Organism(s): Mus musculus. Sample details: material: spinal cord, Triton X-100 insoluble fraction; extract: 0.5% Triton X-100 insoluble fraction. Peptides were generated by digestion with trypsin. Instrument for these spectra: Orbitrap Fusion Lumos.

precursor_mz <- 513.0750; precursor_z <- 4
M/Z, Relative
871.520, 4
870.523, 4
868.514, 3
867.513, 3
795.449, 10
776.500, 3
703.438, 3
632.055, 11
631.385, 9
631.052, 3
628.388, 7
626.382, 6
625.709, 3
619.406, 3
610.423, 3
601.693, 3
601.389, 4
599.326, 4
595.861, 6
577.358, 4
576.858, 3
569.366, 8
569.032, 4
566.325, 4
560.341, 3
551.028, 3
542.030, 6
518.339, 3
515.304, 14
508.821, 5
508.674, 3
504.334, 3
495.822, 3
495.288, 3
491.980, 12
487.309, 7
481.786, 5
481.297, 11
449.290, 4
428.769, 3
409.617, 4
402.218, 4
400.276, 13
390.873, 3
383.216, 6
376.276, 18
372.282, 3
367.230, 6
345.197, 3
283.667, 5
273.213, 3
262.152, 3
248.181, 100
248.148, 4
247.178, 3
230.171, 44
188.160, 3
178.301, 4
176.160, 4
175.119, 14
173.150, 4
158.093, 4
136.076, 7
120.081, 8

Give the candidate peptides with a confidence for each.
* [TMT6plex]-DGLIIRK[TMT6plex]PVTVHSR	99%

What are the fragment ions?
158.093 -> y1-NH3, 175.119 -> y1, 230.171 -> tag ion, 262.152 -> y2, 345.197 -> b1, 402.218 -> b2, 449.290 -> b6^2+, 487.309 -> a3, 508.821 -> parent-NH3^4+, 515.304 -> b3, 551.028 -> b11^3+, 569.032 -> y13^3+, 576.858 -> y8^2+, 577.358 -> y8^2+ 13C, 599.326 -> y5, 619.406 -> b7-NH3^2+, 628.388 -> b4, 776.500 -> b10^2+, 795.449 -> y7

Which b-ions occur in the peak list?
b1, b2, b3, b4, b6, b10 and b11.

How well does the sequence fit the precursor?
Using the theoretical m/z of 513.0729, one obtains an error of +4.1 ppm.